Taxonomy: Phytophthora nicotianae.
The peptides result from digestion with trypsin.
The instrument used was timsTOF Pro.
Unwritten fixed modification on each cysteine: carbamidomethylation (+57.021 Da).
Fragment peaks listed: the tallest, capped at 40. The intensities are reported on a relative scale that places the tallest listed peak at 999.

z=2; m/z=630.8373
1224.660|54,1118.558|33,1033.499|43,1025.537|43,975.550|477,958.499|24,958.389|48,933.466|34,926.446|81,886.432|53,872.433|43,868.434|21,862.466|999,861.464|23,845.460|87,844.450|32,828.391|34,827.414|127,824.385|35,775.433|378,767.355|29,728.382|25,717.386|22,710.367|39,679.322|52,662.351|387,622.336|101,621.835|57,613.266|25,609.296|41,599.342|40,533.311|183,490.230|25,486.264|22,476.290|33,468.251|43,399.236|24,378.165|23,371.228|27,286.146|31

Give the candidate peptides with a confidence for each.
EGVLSLEGTVTR
How sure: probable
Other candidates: n/a

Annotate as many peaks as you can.
476.29 y4, 533.31 y5, 662.35 y6, 775.43 y7, 862.47 y8, 975.55 y9, 486.26 b5, 599.34 b6, 728.38 b7, 844.45 y8-H2O, 468.25 b5-H2O, 710.37 b7-H2O, 868.43 b9-H2O, 621.84 precursor-H2O++, 622.34 precursor-NH3++

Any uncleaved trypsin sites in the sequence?
None were missed.